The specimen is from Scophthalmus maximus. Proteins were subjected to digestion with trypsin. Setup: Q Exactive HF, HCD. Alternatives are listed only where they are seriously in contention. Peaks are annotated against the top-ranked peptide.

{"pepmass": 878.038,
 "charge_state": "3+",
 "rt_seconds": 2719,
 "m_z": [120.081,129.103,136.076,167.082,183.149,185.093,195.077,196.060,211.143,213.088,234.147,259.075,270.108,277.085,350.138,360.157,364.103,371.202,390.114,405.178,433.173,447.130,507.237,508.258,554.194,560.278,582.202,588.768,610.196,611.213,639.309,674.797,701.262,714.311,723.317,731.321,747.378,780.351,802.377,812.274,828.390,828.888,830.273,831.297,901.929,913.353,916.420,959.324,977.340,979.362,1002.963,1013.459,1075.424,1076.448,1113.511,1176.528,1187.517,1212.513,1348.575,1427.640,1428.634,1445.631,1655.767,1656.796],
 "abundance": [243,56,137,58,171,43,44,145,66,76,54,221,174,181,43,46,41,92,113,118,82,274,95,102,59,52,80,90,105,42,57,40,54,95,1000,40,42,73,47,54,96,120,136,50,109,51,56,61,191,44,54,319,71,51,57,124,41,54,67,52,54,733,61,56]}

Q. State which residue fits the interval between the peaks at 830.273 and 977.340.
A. Spacing 147.067 -> phenylalanine (F), residue mass 147.068.

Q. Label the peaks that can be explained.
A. 234.15 [y2 +SK] | 371.20 [y3 +H] | 508.26 [y4 +H] | 639.31 [y5 +M] | 802.38 [y6 +Y] | 916.42 [y7 +N] | 1013.46 [y8 +P] | 507.24 [y8++] | 1176.53 [y9 +Y] | 588.77 [y9++] | 1348.58 [y11 +GD] | 674.80 [y11++] | 1445.63 [y12 +P] | 723.32 [y12++] | 1655.77 [y14 +PI] | 828.39 [y14++] | 901.93 [y15++ +F] | 1002.96 [y17++ +SD] | 277.09 [b2 +EM(ox)] | 830.27 [b7] | 977.34 [b8 +F] | 129.10 [y1-H2O] | 1427.64 [y12-H2O] | 714.31 [y12-H2O++] | 213.09 [b2-CH4SO] | 259.08 [b2-H2O] | 390.11 [b3-H2O] | 447.13 [b4-H2O] | 610.20 [b5-H2O] | 812.27 [b7-H2O] | 959.32 [b8-H2O] | 183.15 [internal PI-CO] | 211.14 [internal PI] | 270.11 [internal PGD] | 350.14 [internal SDF] | 360.16 [internal DFP] | 433.17 [internal PGDY] | 120.08 [imm F] | 136.08 [imm Y] | 828.89 [y14++ 13C] | 1428.63 [y12-H2O 13C]

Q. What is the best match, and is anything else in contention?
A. EM(ox)MGYSDFPIPGDYPNYMHHSK
Certainty: confident, 99%

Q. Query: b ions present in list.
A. b2, b7 and b8.